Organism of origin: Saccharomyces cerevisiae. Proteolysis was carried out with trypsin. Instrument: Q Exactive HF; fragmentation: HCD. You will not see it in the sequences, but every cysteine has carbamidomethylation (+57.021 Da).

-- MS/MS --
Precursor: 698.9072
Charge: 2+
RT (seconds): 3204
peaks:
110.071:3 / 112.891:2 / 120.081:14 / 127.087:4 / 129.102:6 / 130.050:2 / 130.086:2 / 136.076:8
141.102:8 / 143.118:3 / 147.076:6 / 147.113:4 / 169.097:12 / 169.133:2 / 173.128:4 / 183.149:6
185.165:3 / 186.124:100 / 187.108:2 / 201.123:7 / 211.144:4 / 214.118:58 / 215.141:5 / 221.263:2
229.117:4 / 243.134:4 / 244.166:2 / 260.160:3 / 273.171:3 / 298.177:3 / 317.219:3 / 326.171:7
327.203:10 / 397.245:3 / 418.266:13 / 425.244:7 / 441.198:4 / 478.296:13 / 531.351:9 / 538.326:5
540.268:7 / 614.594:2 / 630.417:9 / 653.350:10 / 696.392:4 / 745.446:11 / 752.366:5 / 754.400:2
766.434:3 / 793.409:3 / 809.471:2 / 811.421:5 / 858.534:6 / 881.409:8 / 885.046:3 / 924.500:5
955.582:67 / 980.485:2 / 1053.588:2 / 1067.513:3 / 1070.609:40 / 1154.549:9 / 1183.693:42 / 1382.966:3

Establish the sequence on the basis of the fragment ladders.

The precursor m/z of 698.9072 at charge 2+ translates to a neutral mass of 1395.800 Da.

The y series goes from the C-terminus, and its starting value is water plus a proton (19.018):
y1 147.113: +128.095 = K
y3 317.219: +170.106 = a mass that would fit A + V, or G + L/I
y4 418.266: +101.047 = T
y5 531.351: +113.085 = L/I
y6 630.417: +99.066 = V
y7 745.446: +115.029 = D
y8 858.534: +113.088 = L/I
y9 955.582: +97.048 = P
y10 1070.609: +115.027 = D
y11 1183.693: +113.084 = L/I
Remaining mass between the last y ion and MH+: 213.11 = a mass that would fit G + R, or N + V

With a proton (1.007) as the starting point, the b ladder from the N-terminus reads:
b2 214.118: +213.111 = a mass that would fit G + R, or N + V
b3 327.203: +113.085 = L/I

Sequence with mass gaps: [213.111]LDPLDVLT[170.106]K. L = Leu or Ile.

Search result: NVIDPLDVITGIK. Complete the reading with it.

- NV: calculated 213.111, observed 213.111
- GI: calculated 170.106, observed 170.106
The peptide's calculated mass is 1395.797 Da.

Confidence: 99%
Assignments:
* 129.102 = y1-H2O+
* 130.086 = y1-NH3+
* 147.113 = y1+
* 183.149 = int. PL-CO
* 186.124 = a2+
* 201.123 = int. ID-CO
* 211.144 = int. PL
* 214.118 = b2+
* 215.141 = int. IT
* 229.117 = int. ID
* 317.219 = y3+
* 326.171 = int. IDP
* 327.203 = b3+
* 418.266 = y4+
* 441.198 = int. DPLD
* 478.296 = y9++
* 531.351 = y5+
* 538.326 = int. PLDVI
* 630.417 = y6+
* 745.446 = y7+
* 858.534 = y8+
* 955.582 = y9+
* 1053.588 = y10-NH3+
* 1070.609 = y10+
* 1183.693 = y11+